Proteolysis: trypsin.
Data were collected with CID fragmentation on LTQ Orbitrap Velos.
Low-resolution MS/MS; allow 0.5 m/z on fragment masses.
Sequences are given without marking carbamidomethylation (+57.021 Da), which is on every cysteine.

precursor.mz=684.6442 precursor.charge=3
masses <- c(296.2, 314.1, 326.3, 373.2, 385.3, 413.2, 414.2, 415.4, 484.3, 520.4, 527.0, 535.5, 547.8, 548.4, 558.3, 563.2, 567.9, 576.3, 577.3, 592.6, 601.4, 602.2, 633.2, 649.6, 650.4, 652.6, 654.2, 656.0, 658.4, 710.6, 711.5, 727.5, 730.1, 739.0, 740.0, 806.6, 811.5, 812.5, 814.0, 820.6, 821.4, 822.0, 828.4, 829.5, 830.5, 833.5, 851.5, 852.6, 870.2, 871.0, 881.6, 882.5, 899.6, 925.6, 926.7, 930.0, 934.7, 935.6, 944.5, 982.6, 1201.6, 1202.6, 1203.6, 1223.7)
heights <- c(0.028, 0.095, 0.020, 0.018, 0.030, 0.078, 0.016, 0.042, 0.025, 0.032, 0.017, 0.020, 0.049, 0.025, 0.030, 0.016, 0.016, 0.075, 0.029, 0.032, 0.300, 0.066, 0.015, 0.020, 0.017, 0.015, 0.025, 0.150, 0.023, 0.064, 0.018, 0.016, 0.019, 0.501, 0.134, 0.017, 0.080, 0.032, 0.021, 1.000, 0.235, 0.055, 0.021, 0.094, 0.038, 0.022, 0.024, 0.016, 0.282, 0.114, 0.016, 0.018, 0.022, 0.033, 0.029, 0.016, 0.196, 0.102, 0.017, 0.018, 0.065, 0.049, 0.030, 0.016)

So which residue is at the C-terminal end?
K = lysine.

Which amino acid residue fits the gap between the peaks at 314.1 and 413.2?
Difference 99.1, in line with valine (V) (residue mass 99.1).

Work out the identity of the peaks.
829.5 (y7+), 415.4 (y7++), 1201.6 (y10+ +PCD), 601.4 (y10++), 710.6 (y12++ +AF), 739.0 (y13++ +G), 820.6 (y14++ +Y), 870.2 (y15++ +V), 934.7 (y16++ +E), 656.0 (y17+++ +P), 314.1 (b3+ +SPE), 413.2 (b4+ +V), 576.3 (b5+ +Y), 851.5 (b8+ +GAF), 925.6 (y16-H2O++), 296.2 (b3-H2O+), 558.3 (b5-H2O+), 833.5 (b8-H2O+), 385.3 (a4+), 414.2 (b4+ M+1), 577.3 (b5+ M+1), 830.5 (y7+ M+1), 852.6 (b8+ M+1), 1202.6 (y10+ M+1)

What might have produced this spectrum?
{"SPEVYGAFPCDPYSHTPK": "firm, 99%"}

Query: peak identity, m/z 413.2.
That peak, m/z 413.2, is b4+: the first 4 residues (SPEV), charge 1+.

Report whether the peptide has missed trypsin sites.
No missed sites.

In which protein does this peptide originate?
Beta-1,3-glucan phosphorylase (LDP1, A0A8D4WZD9), residues 997 to 1014 (other genes whose proteins hold it: 1).